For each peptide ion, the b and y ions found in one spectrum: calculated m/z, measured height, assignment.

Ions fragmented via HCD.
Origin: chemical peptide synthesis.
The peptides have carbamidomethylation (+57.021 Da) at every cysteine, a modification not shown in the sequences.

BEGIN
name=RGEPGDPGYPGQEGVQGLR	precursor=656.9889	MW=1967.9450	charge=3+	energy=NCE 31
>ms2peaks
175.119; 1201 "y1"
249.127; 302 "b5^2+"
343.172; 861 "b3"
345.224; 893 "y3"
355.167; 303 "b7^2+"
383.678; 254 "b8^2+"
473.283; 1237 "y4"
520.778; 9999 "y10^2+"
572.352; 319 "y5"
602.309; 568 "y11^2+"
612.274; 6484 "b6"
629.373; 2372 "y6"
679.347; 573 "y13^2+"
758.416; 1863 "y7"
765.371; 254 "y15^2+"
766.348; 6874 "b8"
929.411; 6747 "b9"
943.496; 2712 "y9"
1040.548; 6078 "y10"
END

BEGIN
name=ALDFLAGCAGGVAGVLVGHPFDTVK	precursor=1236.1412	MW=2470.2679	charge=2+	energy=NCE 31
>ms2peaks
147.113; 691 "y1"
185.128; 954 "b2"
246.181; 311 "y2"
300.155; 5302 "b3"
347.229; 1877 "y3"
447.224; 6430 "b4"
462.256; 827 "y4"
560.308; 2578 "b5"
609.324; 303 "y5"
631.345; 1819 "b6"
688.366; 1918 "b7"
706.377; 9999 "y6"
843.436; 1415 "y7"
848.397; 767 "b8"
883.456; 438 "b19^2+"
900.457; 5942 "y8"
919.434; 901 "b9"
920.972; 359 "y19^2+"
956.491; 381 "y20^2+"
976.456; 424 "b10"
999.526; 1924 "y9"
1013.033; 393 "y21^2+"
1033.477; 625 "b11"
1112.610; 2656 "y10"
1132.546; 670 "b12"
1203.583; 441 "b13"
1211.678; 621 "y11"
1260.604; 373 "b14"
1268.700; 2282 "y12"
1339.737; 3003 "y13"
1359.673; 334 "b15"
1438.805; 586 "y14"
1495.827; 917 "y15"
1552.848; 2234 "y16"
1623.885; 1123 "y17"
1765.905; 446 "b19"
1783.916; 399 "y18"
1840.937; 920 "y19"
1911.974; 423 "y20"
END

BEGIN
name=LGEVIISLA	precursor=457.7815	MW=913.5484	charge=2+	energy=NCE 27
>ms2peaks
203.139; 6962 "y2"
290.171; 3315 "y3"
300.155; 6811 "b3"
399.224; 9276 "b4"
512.308; 9999 "b5"
625.392; 3376 "b6"
712.424; 3652 "b7"
END

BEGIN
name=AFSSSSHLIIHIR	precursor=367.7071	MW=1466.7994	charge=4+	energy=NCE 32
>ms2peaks
175.119; 3481 "y1"
213.135; 1489 "y3^2+"
219.113; 1052 "b2"
269.677; 461 "y4^2+"
288.203; 2734 "y2"
301.196; 619 "y7^3+"
326.219; 179 "y5^2+"
330.207; 357 "y8^3+"
359.217; 474 "y9^3+"
382.761; 396 "y6^2+"
388.228; 414 "y10^3+"
417.239; 97 "y11^3+"
425.262; 5834 "y3"
451.290; 3745 "y7^2+"
494.806; 1150 "y8^2+"
538.346; 7856 "y4"
581.838; 1925 "y10^2+"
625.354; 1459 "y11^2+"
651.430; 9999 "y5"
764.514; 8022 "y6"
901.573; 1064 "y7"
988.605; 325 "y8"
1075.637; 135 "y9"
END

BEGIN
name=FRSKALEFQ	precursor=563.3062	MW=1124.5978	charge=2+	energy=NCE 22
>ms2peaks
147.076; 5073 "y1"
294.145; 6137 "y2"
304.177; 465 "b2"
416.737; 755 "b7^2+"
423.187; 815 "y3"
490.272; 9999 "b8^2+"
519.304; 890 "b4"
536.271; 583 "y4"
590.341; 1101 "b5"
607.309; 467 "y5"
703.425; 2468 "b6"
822.436; 633 "y7"
832.468; 6210 "b7"
979.536; 5175 "b8"
END